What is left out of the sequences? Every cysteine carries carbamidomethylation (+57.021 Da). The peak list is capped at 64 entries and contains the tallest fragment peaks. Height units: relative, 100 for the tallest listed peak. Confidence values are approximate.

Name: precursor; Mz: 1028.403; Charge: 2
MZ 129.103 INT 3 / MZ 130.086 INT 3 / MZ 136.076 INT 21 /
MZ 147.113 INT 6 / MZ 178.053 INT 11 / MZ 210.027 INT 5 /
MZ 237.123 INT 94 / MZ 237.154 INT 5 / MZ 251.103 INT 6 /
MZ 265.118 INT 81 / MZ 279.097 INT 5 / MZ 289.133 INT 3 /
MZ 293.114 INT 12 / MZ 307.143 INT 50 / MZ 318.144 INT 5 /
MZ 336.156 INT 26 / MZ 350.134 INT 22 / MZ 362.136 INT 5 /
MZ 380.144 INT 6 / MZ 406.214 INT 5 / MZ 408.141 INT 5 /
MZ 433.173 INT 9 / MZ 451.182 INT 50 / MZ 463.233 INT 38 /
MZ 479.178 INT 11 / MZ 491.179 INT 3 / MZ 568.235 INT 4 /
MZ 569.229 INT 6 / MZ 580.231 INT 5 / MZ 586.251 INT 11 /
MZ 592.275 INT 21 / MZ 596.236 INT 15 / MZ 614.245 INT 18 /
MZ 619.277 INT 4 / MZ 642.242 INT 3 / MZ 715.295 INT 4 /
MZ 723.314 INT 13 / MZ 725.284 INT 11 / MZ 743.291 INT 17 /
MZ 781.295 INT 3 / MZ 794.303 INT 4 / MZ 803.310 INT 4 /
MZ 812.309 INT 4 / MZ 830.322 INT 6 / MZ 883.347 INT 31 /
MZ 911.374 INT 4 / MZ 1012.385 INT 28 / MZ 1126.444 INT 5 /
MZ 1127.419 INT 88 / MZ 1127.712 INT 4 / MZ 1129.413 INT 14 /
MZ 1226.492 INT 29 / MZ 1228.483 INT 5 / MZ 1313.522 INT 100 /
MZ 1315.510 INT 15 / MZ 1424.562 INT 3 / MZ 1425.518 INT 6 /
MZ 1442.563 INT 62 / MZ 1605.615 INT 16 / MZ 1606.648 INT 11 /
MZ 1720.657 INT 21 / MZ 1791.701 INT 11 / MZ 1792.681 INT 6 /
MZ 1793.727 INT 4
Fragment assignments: 147.113: y1 +K; 307.143: y2 +C; 406.214: y3 +V; 463.233: y4 +G; 592.275: y5 +E; 723.314: y6 +M; 883.347: y7 +C; 1012.385: y8 +E; 1127.419: y9 +N(deam); 1226.492: y10 +V; 1313.522: y11 +S; 1442.563: y12 +E; 1605.615: y13 +Y; 803.310: y13^2+; 1720.657: y14 +D; 1791.701: y15 +A; 265.118: b2 +TY; 336.156: b3 +A; 451.182: b4 +D; 614.245: b5 +Y; 743.291: b6 +E; 830.322: b7 +S; 129.103: y1-18; 130.086: y1-17; 289.133: y2-18; 1424.562: y12-18; 1425.518: y12-17; 794.303: y13-18^2+; 318.144: b3-18; 433.173: b4-18; 596.236: b5-18; 725.284: b6-18; 812.309: b7-18; 911.374: b8-18; 237.123: a2; 586.251: a5; 715.295: a6; 251.103: internal DY-28; 279.097: internal DY; 293.114: internal YE; 350.134: internal YAD; 362.136: internal YES-18; 380.144: internal YES; 408.141: internal DYE; 479.178: internal ADYE; 136.076: immonium Y
Rank 1: TYADYESVN(deam)ECMEGVCK (confidence 99%)
PTMs: deamidation on N9
Molecular formula: C84H126N20O34S3
Bonds covered: 15 of 16
Protein: Enhancer of rudimentary homolog (ERH, P84090)
Position in protein: 18-34
Taxon: Homo sapiens
Precursor neutral mass: 2054.791 Da

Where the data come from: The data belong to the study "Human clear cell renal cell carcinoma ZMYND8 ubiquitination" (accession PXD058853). Sample species: Homo sapiens. Sample conditions: strain: HEK293T; material: cell lysate immunoprecipitate; genotype: overexpression of tagged ZMYND8, ubiquitin and SPOP. Protease: trypsin. MS/MS acquired on LTQ Orbitrap Elite. Peaks come from MaxQuant's processed lists, in which most multiply charged fragments are given as 1+.